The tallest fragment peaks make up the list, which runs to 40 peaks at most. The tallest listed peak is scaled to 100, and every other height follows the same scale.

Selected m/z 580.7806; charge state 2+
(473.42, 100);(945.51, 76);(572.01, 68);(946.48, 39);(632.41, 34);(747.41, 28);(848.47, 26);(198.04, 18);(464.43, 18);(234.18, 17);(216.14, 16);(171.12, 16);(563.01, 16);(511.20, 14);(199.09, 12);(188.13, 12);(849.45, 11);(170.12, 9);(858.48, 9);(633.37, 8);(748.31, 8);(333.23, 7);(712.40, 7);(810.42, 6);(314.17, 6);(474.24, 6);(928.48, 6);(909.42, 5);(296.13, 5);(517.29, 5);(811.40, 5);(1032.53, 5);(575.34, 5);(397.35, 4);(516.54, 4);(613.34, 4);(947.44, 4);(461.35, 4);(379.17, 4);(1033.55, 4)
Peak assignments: 234.18 is y2; 333.23 is y3; 461.35 is y4; 575.34 is y5; 632.41 is y6; 747.41 is y7; 848.47 is y8; 945.51 is y9; 473.42 is y9++; 1032.53 is y10; 216.14 is b2; 928.48 is y9-NH3; 464.43 is y9-H2O++; 198.04 is b2-H2O; 296.13 is b3-NH3; 397.35 is b4-NH3; 511.20 is b5-H2O; 810.42 is b8-H2O; 909.42 is b9-H2O; 188.13 is a2; 572.01 is parent-H2O++; 633.37 is y6 13C; 748.31 is y7 13C; 849.45 is y8 13C; 946.48 is y9 13C; 1033.55 is y10 13C
First choice: QSPTDGNQVSK - firm
Calculated mass: 1159.5469 Da | Matched intensity: 84% | Backbone bonds with an ion: 9 of 10 | Precursor neutral mass: 1159.547 Da

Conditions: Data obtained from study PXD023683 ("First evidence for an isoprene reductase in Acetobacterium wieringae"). Sample conditions: organism: enrichment culture (Acetobacterium wieringae and Comamonas sp.); material: cells; medium: H2/bicarbonate minimal medium; treatment: isoprene; time: 10 days. Protease: trypsin. Instrument: Orbitrap Fusion Lumos (fragmentation by HCD). Fragment tolerance: 0.5 m/z.